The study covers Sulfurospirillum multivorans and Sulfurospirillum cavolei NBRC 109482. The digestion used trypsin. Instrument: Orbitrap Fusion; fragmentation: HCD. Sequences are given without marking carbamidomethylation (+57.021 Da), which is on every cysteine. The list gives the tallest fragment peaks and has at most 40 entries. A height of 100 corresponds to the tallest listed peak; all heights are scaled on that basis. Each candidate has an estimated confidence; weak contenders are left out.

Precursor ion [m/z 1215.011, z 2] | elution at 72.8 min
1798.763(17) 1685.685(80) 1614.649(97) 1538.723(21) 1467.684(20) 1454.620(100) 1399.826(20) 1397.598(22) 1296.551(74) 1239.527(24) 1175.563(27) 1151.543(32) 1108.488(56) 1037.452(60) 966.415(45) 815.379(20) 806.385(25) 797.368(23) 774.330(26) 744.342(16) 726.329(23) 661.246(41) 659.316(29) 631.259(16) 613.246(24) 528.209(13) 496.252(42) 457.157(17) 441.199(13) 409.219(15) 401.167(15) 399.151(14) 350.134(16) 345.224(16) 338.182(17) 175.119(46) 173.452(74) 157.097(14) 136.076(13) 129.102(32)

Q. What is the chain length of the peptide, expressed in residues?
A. The peptide is 22 residues long.

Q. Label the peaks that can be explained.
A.
y1+ +R: 175.119
y2+ +Y: 338.182
y3+ +A: 409.219
y4+ +S: 496.252
y5+ +Y: 659.316
y6+ +F: 806.385
y7+ +C: 966.415
y8+ +A: 1037.452
y9+ +A: 1108.488
y10+ +M: 1239.527
y11+ +G: 1296.551
y12+ +T: 1397.598
y13+ +G: 1454.620
y14+ +C: 1614.649
y15+ +A: 1685.685
y16+ +L: 1798.763
b2+ +GV: 157.097
b4+ +ED: 401.167
b6+ +ET: 631.259
b7+ +L: 744.342
b8+ +A: 815.379
b6-H2O+: 613.246
b7-H2O+: 726.329
b8-H2O+: 797.368
a2+: 129.102
imm. Y: 136.076

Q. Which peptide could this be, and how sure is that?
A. GVEDETLACGTGMAACFYSAYR
Chance of being right: 99%

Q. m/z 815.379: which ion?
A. m/z 815.379 corresponds to b8+, i.e. the first 8 residues (GVEDETLA), charge 1+.

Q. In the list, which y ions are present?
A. y1, y2, y3, y4, y5, y6, y7, y8, y9, y10, y11, y12, y13, y14, y15 and y16.

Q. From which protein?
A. Diaminopimelate epimerase (CFH80_05400, A0A2D3W7G1, Sulfurospirillum cavolei), residues 94 to 115 (shared; other genes: 1).